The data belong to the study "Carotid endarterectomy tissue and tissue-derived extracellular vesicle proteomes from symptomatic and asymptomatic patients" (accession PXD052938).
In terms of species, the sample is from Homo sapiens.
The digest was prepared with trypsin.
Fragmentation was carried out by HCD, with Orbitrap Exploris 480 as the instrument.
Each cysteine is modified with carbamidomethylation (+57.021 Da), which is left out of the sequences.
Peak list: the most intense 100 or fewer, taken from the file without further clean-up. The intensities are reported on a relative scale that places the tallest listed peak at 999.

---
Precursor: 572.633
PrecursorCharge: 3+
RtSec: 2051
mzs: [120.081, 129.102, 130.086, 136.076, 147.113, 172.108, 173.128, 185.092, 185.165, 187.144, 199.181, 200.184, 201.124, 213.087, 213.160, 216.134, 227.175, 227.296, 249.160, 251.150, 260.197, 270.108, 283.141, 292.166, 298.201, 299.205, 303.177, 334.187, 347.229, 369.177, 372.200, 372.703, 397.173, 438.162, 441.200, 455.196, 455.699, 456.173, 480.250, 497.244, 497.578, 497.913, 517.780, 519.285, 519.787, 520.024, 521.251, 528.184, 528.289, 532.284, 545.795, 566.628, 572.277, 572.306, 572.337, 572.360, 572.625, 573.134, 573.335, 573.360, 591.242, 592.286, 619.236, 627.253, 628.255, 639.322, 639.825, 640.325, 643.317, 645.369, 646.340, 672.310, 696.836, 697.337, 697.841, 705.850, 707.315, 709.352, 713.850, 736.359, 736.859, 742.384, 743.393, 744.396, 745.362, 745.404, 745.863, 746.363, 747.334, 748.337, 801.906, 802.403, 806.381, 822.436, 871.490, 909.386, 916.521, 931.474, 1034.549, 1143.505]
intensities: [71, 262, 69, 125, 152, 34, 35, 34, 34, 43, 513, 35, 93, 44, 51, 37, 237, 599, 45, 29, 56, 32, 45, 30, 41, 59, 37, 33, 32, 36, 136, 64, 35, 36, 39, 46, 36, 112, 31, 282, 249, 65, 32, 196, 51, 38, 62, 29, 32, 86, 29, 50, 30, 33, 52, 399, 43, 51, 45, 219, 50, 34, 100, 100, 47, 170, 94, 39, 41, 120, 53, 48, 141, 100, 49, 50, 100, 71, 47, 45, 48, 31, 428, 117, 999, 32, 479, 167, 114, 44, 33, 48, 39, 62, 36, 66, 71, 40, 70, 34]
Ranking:
* ILPDGGEYKPPSDSLK	99%
Formula: C77H122N18O26 | Monoisotopic mass: 1714.8778 Da | Protein: Epsilon-sarcoglycan (SGCE, O43556) | Organism: Homo sapiens | Cleavage: one end was not made by the enzyme
What each peak is:
mz,ion
129.10,y1-H2O
130.09,y1-NH3
136.08,Y immonium
147.11,y1
173.13,int(SL-CO)
185.09,int(PS)
199.18,a2
200.18,a2 M+1
201.12,int(SL)
213.09,int(PD)
227.18,b2
260.20,y2
270.11,int(PDG)
292.17,int(YK)
347.23,y3
372.20,y7^2
372.70,y7^2 M+1
397.17,int(PPSD)
456.17,int(PDGGE)
497.24,y14^3
497.58,y14^3 M+1
497.91,y14^3 M+2
517.78,y9^2
566.63,prec-H2O^3
619.24,int(PDGGEY)
639.32,y12^2
639.83,y12^2 M+1
640.33,y12^2 M+2
646.34,y6
696.84,y13^2
697.34,y13^2 M+1
697.84,y13^2 M+2
736.36,y14-H2O^2
736.86,y14-H2O^2 M+1
743.39,y7
744.40,y7 M+1
745.36,y14^2
745.40,y7 M+2
745.86,y14^2 M+1
746.36,y14^2 M+2
801.91,y15^2
802.40,y15^2 M+1
871.49,y8
1034.55,y9